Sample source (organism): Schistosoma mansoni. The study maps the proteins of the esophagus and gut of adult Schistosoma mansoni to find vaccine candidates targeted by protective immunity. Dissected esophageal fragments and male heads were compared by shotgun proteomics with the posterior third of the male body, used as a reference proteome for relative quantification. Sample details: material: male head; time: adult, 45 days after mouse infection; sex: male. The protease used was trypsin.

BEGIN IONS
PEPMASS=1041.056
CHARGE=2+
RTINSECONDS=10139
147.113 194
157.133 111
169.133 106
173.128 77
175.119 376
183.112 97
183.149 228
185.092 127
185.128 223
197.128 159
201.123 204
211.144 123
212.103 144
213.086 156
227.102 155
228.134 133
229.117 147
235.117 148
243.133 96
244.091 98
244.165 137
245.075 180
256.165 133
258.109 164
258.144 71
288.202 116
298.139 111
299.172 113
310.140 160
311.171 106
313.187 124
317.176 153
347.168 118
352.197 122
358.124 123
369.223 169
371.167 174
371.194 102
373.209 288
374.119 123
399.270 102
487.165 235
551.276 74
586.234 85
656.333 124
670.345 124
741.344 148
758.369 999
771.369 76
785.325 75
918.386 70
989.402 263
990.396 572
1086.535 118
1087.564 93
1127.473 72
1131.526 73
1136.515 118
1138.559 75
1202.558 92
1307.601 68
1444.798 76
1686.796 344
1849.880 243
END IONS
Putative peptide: ALAADLDLLVNTIPNSSPEK [highly likely]
Modified residues: none
Chemical formula: C91H153N23O32
Calculated mass: 2080.1052 Da
Protein match: UTP--glucose-1-phosphate uridylyltransferase (A0A3Q0KM39)
Location: 20-39
Species: Schistosoma mansoni
Residues the ladder does not order: A1-L2, A4-D7, L8-V10, N11-I13, P14-S17, P18-E19
Fragment annotation: y(1) at 147.11; a(2) at 157.13; b(2) at 185.13; b(3) at 256.17; int(AAD) at 258.11; y(2)-H2O at 258.14; int(LAAD) at 371.19; y(3) at 373.21; b(7) at 670.35; y(7)-NH3 at 741.34; y(7) at 758.37; y(10) at 1086.54